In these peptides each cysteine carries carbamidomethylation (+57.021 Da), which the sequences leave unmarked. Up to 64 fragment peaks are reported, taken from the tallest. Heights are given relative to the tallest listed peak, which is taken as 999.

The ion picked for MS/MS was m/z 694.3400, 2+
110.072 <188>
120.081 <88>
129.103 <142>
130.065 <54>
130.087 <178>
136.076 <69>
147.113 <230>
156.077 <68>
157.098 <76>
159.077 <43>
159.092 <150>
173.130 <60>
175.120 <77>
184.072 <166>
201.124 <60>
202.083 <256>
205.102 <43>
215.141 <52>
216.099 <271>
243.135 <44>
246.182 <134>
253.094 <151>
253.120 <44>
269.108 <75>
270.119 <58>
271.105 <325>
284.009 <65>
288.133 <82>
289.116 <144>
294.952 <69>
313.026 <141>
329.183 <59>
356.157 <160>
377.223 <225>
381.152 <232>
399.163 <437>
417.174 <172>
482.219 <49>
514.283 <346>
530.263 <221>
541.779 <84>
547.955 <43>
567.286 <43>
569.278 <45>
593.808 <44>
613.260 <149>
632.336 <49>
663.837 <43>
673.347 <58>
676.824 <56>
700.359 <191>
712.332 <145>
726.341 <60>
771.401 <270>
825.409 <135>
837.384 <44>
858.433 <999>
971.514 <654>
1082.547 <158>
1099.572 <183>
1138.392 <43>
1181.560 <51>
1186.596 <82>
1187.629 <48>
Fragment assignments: 110.072: H immonium, 129.103: y1-18, 130.087: y1-17, 147.113: y1, 159.077: internal SA, 159.092: W immonium, 173.130: internal LS-28, 184.072: b2-18, 201.124: internal LS, 202.083: b2, 216.099: internal SQ, 246.182: y2, 269.108: internal HM, 271.105: b3-18, 289.116: b3, 329.183: internal SQL, 377.223: y3, 399.163: b4-18, 417.174: b4, 482.219: internal SAWH, 514.283: y4, 530.263: b5, 541.779: y9-17^2, 593.808: y10^2, 700.359: y5, 771.401: y6, 858.433: y7, 971.514: y8, 1082.547: y9-17, 1099.572: y9
Peptide: (+43.01)-GTSQLSAWHMVK [0.90]
Modifications: carbamylation on the N-terminus
Precursor mass error: -4.3 ppm
Measured neutral mass: 1386.665 Da
Order not shown by the fragments: G1-T2

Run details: Organism: Homo sapiens. Digestion: trypsin. The data were collected using HCD fragmentation.